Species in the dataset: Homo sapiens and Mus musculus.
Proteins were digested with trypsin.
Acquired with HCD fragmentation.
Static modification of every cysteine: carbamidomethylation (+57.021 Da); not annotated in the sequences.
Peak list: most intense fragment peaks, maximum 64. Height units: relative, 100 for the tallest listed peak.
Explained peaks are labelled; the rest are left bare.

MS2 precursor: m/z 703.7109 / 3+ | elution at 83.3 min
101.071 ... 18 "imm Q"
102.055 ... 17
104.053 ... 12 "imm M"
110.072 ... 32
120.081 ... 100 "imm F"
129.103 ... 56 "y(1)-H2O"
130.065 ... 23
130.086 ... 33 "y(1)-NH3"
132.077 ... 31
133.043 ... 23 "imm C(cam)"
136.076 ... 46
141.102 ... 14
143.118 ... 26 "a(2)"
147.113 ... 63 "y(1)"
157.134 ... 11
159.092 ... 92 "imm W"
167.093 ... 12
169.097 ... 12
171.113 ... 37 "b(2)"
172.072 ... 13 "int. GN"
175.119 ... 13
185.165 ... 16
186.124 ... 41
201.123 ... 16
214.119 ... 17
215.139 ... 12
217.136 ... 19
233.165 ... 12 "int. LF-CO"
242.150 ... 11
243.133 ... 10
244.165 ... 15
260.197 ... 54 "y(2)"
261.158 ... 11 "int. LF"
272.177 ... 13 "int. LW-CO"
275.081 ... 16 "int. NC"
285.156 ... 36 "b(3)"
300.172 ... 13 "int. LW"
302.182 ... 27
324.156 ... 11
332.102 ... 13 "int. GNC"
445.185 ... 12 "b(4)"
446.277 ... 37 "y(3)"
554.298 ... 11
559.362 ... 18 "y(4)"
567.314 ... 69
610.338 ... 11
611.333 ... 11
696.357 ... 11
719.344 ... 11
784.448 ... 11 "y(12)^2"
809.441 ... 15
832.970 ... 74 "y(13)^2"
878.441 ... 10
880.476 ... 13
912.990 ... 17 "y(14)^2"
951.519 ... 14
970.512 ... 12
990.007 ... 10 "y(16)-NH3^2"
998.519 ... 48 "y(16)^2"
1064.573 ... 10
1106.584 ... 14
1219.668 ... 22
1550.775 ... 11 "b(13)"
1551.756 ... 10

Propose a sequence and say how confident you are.
IGNCPFSQRLFMVLWLK (0.99)

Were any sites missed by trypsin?
Yes: after R9 (1 in all).

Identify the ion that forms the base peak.
Ion: imm F. m/z: 120.081. Corresponds to the immonium ion of phenylalanine.

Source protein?
Chloride intracellular channel protein 1 (CLIC1, O00299, Homo sapiens), residues 21 to 37 (not unique: other genes encoding it, 1).

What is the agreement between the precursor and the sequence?
Expected m/z 703.7094; deviation +2.1 ppm.